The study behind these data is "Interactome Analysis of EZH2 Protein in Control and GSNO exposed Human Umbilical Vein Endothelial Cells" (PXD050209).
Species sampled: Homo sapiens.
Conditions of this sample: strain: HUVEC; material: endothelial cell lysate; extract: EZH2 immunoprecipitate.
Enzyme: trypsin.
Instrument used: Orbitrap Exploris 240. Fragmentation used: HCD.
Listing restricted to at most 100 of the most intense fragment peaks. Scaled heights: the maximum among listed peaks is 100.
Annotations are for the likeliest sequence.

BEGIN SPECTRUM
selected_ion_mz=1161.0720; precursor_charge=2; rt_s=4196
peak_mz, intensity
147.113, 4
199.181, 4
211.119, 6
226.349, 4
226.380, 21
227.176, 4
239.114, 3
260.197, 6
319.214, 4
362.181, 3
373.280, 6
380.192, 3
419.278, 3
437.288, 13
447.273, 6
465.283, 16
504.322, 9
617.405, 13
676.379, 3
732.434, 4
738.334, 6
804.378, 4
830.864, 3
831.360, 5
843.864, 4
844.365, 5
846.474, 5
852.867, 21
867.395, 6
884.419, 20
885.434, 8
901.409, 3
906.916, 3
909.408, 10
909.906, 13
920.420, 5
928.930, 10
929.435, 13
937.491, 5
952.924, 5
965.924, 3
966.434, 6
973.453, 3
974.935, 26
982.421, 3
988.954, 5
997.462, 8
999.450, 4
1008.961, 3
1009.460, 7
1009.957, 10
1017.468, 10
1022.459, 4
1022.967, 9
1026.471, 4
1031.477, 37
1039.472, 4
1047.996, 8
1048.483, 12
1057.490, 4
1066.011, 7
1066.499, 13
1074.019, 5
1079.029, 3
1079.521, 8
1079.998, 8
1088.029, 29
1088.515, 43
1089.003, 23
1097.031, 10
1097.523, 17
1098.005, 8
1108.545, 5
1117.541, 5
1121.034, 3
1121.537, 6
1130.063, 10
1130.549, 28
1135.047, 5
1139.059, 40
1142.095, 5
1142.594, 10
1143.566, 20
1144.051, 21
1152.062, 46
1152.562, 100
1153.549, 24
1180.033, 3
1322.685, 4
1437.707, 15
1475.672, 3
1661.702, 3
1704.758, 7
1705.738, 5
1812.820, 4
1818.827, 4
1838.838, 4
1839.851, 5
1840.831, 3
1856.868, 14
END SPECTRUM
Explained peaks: 147.113 [y1], 260.197 [y2], 373.280 [y3], 504.322 [y4], 617.405 [y5], 732.434 [y6], 846.474 [y7], 999.450 [y8], 1856.868 [y16], 928.930 [y16++], 997.462 [y17++], 1047.996 [y18++], 227.176 [b2], 465.283 [b4], 676.379 [b6], 937.491 [b8], 1108.545 [b10], 1322.685 [b12], 1475.672 [b13], 738.334 [b13++], 1704.758 [b15], 852.867 [b15++], 909.408 [b16++], 974.935 [b17++], 1031.477 [b18++], 1088.029 [b19++], 982.421 [y8-NH3], 1838.838 [y16-H2O], 1839.851 [y16-NH3], 920.420 [y16-NH3++], 988.954 [y17-NH3++], 1039.472 [y18-NH3++], 447.273 [b4-H2O], 843.864 [b15-H2O++], 844.365 [b15-NH3++], 965.924 [b17-H2O++], 966.434 [b17-NH3++], 1022.459 [b18-H2O++], 1022.967 [b18-NH3++], 199.181 [a2], 437.288 [a4], 1152.062 [prec-H2O++], 1152.562 [prec-NH3++], 211.119 [internal TH-CO], 239.114 [internal TH], 909.906 [b16++ M+1], 929.435 [y16++ M+1]
Candidate peptides:
1. IITHPNFNGNTLDNDIMLIK, carrying a potassium ion in place of a proton (+37.956 Da) at an undetermined site | 90%
Protein match: Trypsin (P00761)